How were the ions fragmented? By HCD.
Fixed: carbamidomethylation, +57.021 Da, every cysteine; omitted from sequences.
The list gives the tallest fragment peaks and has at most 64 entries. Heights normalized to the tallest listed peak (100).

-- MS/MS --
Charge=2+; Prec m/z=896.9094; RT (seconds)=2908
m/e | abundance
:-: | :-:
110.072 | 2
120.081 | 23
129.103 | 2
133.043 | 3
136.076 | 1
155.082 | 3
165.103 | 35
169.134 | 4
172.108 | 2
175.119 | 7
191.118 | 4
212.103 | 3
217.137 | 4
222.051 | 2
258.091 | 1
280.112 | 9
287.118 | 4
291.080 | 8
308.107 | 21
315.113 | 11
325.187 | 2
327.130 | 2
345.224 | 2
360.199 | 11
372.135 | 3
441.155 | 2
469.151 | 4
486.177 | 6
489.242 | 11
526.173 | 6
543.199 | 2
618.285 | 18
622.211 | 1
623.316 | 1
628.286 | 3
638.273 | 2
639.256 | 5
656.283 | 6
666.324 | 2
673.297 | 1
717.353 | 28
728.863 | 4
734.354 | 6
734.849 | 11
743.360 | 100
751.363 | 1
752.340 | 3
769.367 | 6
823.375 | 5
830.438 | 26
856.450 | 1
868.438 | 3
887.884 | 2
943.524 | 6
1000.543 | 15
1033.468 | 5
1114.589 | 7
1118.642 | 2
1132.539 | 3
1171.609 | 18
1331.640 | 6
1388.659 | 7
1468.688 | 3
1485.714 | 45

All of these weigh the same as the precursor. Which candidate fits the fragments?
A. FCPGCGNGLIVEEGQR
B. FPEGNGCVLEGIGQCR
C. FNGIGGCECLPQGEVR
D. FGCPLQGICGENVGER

Answer: A
b and y ions with a match: 18 for A, 2 for B, 3 for C and 5 for D.

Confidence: 0.99
Fragment assignments:
y1	175.119
y3	360.199
y4	489.242
y5	618.285
y6	717.353
y7	830.438
y8	943.524
y9	1000.543
y10	1114.589
y11	1171.609
y12	1331.640
y12++	666.324
y13	1388.659
y14	1485.714
y14++	743.360
y15++	823.375
b2	308.107
b5	622.211
y14-NH3	1468.688
y14-H2O++	734.354
y14-NH3++	734.849
a2	280.112
int. PG	155.082
int. CP	258.091
int. CPG	315.113
int. PGCG	372.135
int. PGCGN	486.177
int. PGCGNG	543.199
F immonium	120.081
C(cam) immonium	133.043